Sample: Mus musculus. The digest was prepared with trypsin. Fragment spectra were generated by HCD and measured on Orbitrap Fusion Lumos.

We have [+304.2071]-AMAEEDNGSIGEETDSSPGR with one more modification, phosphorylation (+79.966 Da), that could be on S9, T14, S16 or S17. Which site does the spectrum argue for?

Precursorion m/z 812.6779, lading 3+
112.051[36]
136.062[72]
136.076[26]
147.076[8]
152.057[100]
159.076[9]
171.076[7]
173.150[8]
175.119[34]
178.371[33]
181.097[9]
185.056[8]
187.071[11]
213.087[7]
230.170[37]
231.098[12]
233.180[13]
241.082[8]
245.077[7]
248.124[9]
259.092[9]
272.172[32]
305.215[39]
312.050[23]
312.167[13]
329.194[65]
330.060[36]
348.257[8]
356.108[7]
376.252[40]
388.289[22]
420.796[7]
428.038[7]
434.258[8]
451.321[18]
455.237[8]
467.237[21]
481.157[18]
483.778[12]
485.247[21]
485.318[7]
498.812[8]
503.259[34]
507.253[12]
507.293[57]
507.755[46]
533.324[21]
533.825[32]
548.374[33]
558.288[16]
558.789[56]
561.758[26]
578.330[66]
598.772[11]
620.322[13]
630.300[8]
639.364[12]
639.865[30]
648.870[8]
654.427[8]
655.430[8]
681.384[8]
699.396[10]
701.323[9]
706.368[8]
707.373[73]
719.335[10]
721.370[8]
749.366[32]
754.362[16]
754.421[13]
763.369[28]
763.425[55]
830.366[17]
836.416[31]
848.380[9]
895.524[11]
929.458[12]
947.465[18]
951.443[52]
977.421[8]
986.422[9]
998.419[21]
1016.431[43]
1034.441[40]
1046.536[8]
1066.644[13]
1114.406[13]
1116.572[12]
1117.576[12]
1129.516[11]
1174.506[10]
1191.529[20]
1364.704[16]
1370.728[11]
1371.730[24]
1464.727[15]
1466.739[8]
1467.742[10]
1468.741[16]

Take y7 at 719.335, y8 at 848.380 and y10 at 1034.441: this evidence fits S9 and not T14. The site that agrees with y5 at 503.259, y7 at 719.335 and y10 at 1034.441 is S9 and not S16. A modification at S9 accounts for y5 at 503.259, y7 at 719.335 and y10 at 1034.441, whereas one at S17 does not. Site = S9; peptide = [+304.2071]-AMAEEDNGS[+79.9663]IGEETDSSPGR.

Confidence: 90%
Ion assignments:
175.119: y1
305.215: whole tag
312.167: y3-17
329.194: y3
348.257: a1
376.252: b1
485.247: y5-18
503.259: y5
507.293: b2
578.330: b3
701.323: y7-18
707.373: b4
719.335: y7
830.366: y8-18
836.416: b5
848.380: y8
951.443: b6
977.421: y9
1016.431: y10-18
1034.441: y10
1129.516: y11-18
1191.529: b9-98